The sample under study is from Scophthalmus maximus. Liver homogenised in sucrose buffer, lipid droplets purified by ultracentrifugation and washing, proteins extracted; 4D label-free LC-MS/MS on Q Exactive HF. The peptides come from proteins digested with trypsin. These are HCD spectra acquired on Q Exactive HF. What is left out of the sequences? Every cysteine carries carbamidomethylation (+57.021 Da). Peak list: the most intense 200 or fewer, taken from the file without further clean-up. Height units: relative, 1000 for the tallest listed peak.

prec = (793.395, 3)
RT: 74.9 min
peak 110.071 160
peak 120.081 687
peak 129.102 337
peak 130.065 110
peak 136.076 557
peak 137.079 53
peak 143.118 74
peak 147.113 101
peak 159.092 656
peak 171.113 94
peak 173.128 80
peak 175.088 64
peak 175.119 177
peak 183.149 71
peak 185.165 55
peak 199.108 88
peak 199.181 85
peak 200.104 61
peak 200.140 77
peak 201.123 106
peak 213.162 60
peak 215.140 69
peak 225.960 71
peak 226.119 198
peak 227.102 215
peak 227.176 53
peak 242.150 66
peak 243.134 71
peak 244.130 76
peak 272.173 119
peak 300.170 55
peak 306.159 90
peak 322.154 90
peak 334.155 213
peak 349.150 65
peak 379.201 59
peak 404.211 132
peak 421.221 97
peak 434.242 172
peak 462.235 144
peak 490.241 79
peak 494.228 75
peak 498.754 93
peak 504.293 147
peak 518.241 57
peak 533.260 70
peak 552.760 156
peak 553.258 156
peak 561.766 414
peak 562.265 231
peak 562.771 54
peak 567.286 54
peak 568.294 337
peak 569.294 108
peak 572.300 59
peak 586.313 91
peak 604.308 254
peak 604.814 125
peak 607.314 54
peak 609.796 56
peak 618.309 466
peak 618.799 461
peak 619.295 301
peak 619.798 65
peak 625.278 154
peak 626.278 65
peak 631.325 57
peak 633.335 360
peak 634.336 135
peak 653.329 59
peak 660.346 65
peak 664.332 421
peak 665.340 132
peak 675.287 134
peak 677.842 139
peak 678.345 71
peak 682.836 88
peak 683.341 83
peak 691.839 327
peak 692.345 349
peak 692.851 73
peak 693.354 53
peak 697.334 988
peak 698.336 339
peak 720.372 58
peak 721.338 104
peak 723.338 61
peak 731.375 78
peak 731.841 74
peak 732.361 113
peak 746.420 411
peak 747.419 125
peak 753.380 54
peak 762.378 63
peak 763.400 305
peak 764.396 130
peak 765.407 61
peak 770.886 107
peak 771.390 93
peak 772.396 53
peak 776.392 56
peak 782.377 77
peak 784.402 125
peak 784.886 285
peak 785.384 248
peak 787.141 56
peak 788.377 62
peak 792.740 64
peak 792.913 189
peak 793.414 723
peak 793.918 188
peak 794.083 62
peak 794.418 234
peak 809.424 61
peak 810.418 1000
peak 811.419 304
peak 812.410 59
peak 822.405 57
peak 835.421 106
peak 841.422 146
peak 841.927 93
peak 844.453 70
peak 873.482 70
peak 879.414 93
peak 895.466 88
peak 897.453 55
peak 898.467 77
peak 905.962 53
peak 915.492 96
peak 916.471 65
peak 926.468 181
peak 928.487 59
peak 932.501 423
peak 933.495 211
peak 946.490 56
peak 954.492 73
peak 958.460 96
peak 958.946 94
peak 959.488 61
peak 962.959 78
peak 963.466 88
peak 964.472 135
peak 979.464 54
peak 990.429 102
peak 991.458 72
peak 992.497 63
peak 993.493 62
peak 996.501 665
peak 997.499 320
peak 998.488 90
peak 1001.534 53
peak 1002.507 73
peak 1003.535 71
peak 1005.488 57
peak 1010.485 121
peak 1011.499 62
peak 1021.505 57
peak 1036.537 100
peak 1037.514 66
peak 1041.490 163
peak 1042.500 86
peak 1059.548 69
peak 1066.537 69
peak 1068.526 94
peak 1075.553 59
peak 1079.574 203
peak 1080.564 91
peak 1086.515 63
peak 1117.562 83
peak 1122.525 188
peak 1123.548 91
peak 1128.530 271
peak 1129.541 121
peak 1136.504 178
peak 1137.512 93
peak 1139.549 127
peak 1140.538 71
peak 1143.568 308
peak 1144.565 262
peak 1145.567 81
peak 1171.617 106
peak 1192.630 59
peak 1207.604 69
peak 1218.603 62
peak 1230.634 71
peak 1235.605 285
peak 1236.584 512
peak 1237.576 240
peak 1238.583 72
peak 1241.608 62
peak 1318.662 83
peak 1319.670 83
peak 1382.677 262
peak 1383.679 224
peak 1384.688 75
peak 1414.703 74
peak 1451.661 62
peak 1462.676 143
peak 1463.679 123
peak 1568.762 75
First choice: DKPM[Oxidation]HPLETGLFWIEFVM[Oxidation]R, 99%
Modified residues: oxidation on M4 and oxidation on M18 | Molecular formula: C110H164N26O29S2 | Calculated mass: 2377.1599 Da | Observed mass: 2377.163 Da | Stretches of unproven order: D1-K2, P3-H5, P6-L7
Fragment ions: 110.071 [immonium H]; 120.081 [immonium F]; 143.118 [int GL-CO]; 159.092 [immonium W]; 171.113 [int GL]; 175.119 [y1]; 215.140 [int LE-CO]; 226.119 [b2-H2O]; 227.102 [b2-NH3]; 243.134 [int LE]; 244.130 [b2]; 272.173 [int WI-CO]; 300.170 [int WI]; 306.159 [int FW-CO]; 322.154 [y2]; 334.155 [int FW]; 421.221 [y3]; 490.241 [y7-NH3++]; 498.754 [y7++]; 504.293 [y4-CH4SO]; 533.260 [b9++]; 552.760 [b10-H2O++]; 553.258 [b10-NH3++]; 561.766 [b10++]; 562.265 [b10++ isotope]; 562.771 [b10++ 2nd isotope]; 568.294 [y4]; 569.294 [y4 isotope]; 609.796 [b11-NH3++]; 618.309 [b11++]; 625.278 [b5]; 626.278 [b5 isotope]; 633.335 [y5-CH4SO]; 634.336 [y5-CH4SO isotope]; 682.836 [b12-H2O++]; 683.341 [b12-H2O++ isotope]; 691.839 [b12++]; 692.345 [b12++ isotope]; 692.851 [b12++ 2nd isotope]; 693.354 [b12++ 3rd isotope]; 697.334 [y5]; 698.336 [y5 isotope]; 721.338 [int PM[Oxidation]HPLE]; 746.420 [y6-CH4SO]; 747.419 [y6-CH4SO isotope]; 784.886 [b13++]; 785.384 [b13++ isotope]; 810.418 [y6]; 811.419 [y6 isotope]; 835.421 [b7]; 841.422 [b14++]; 841.927 [b14++ isotope]; 932.501 [y7-CH4SO]; 964.472 [b8]; 979.464 [b16++]; 996.501 [y7]; 997.499 [y7 isotope]; 1010.485 [y16-H2O++]; 1079.574 [y8-CH4SO]; 1122.525 [b10]; 1123.548 [y18-NH3++]; 1143.568 [y8]; 1144.565 [y8 isotope]; 1145.567 [y8 2nd isotope]; 1171.617 [b11-CH4SO]; 1218.603 [b11-NH3]; 1235.605 [b11]; 1382.677 [b12]; 1383.679 [b12 isotope]; 1384.688 [b12 2nd isotope]; 1414.703 [y11]; 1568.762 [b13]